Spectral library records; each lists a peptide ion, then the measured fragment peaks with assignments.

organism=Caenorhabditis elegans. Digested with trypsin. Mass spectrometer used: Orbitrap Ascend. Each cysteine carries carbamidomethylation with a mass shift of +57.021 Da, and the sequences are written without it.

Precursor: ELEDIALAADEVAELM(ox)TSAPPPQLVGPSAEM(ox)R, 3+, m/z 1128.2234
120.081	4	?
125.287	4	?
125.397	4	?
136.075	6	?
143.475	10	?
143.484	14	?
175.119	7	y1
215.139	4	a2
487.203	6	b4
533.307	5	int. PPPQL
617.328	5	y12-CH4SO++
632.376	6	int. PPPQLV
649.331	19	y12++
665.858	13	y13-CH4SO++
671.322	8	b6
684.217	11	?
688.359	4	?
697.858	100	y13++
699.344	8	y7-CH4SO
706.319	5	y6
733.877	5	?
742.364	4	?
763.339	25	y7
766.392	4	b7-H2O
784.404	12	b7
855.444	9	b8
862.410	6	y8
908.469	8	b9-H2O
926.487	6	b9
930.472	4	?
978.149	5	?
1062.491	4	?
1086.531	4	y10-NH3
1103.184	4	?
1106.563	5	?
1107.356	4	?
1114.979	4	?
1116.191	4	?
1119.612	6	?
1121.563	4	?
1122.512	4	?
1123.807	5	?
1123.987	11	?
1124.185	5	?
1124.372	9	?
1124.563	8	?
1124.753	4	?
1125.359	4	?
1170.548	6	b11
1200.605	6	y11
1202.587	4	?
1233.646	6	?
1242.603	4	?
1269.622	8	b12
1284.175	4	?
1297.661	12	y12
1317.626	4	?
1330.712	24	y13-CH4SO
1383.732	4	?
1394.710	80	y13
1465.759	5	y14
1469.703	7	b14
1489.787	6	?
1970.930	5	b19-H2O
Estimated confidence: firm